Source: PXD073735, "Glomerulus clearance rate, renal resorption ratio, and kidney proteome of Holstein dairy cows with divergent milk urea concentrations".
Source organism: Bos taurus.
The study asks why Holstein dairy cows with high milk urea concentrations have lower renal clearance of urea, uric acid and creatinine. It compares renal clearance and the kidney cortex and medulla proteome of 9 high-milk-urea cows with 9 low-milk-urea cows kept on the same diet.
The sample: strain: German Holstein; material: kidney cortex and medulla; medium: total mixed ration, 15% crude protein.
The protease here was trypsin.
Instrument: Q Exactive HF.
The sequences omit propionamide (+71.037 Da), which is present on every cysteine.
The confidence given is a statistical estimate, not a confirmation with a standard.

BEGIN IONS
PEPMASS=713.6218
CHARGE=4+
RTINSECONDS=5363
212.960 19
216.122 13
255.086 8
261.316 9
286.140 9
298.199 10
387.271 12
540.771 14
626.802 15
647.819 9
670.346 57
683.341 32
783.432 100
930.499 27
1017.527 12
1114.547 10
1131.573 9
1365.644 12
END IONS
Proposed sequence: LGDPAEYAHLVQAIIENSFLN(-nh3)GEVIR, probability 40%; alternatively another sequence or form, probability 60%
Observed mass: 2850.458 Da
Assignments:
b3	286.140
y3	387.271
b12^2	647.819
y6	670.346
b13^2	683.341
y7	783.432
y8	930.499
y9	1017.527
y10-NH3	1114.547
y10	1131.573